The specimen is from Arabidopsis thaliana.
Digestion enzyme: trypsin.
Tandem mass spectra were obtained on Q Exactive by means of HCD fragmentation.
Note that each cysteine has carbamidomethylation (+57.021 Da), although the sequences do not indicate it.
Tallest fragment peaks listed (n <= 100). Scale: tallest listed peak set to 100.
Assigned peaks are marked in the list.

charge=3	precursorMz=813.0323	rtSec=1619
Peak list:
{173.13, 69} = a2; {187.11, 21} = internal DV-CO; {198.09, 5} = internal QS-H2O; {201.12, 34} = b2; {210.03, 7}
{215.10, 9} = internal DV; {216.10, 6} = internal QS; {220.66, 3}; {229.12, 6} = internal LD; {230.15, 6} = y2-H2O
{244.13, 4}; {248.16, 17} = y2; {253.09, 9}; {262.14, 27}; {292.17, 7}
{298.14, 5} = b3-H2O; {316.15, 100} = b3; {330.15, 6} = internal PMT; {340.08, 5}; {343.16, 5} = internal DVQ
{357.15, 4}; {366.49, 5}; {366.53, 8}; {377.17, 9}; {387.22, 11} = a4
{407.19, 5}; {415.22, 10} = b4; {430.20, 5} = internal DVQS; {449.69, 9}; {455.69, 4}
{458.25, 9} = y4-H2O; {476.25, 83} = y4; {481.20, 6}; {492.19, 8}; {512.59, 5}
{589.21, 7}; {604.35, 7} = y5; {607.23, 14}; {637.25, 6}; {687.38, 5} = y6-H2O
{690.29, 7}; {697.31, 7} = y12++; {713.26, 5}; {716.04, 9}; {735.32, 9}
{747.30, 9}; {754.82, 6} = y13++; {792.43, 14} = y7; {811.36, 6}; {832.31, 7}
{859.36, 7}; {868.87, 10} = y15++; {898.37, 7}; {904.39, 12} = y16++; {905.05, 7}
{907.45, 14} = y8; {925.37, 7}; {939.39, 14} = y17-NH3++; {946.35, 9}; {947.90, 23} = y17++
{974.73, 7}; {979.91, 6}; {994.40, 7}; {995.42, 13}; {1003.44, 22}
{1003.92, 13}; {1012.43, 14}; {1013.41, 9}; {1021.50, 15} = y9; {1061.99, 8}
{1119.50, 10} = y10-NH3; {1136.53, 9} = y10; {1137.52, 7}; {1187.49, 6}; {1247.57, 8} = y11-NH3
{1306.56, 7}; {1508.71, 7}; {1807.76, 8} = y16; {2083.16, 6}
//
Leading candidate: SLDVQSANNDEQN(deam)NDSTKPMTK (0.90); SLDVQSANNDEQNN(deam)DSTKPMTK (0.05)
The site of the modification is ambiguous.
PTMs: deamidation on N13
Molecular formula: C96H157N29O43S
Error: +1.6 ppm
Explained intensity: 60%
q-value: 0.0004
From protein: Coilin (COIL, Q8RWK8)
Organism: Arabidopsis thaliana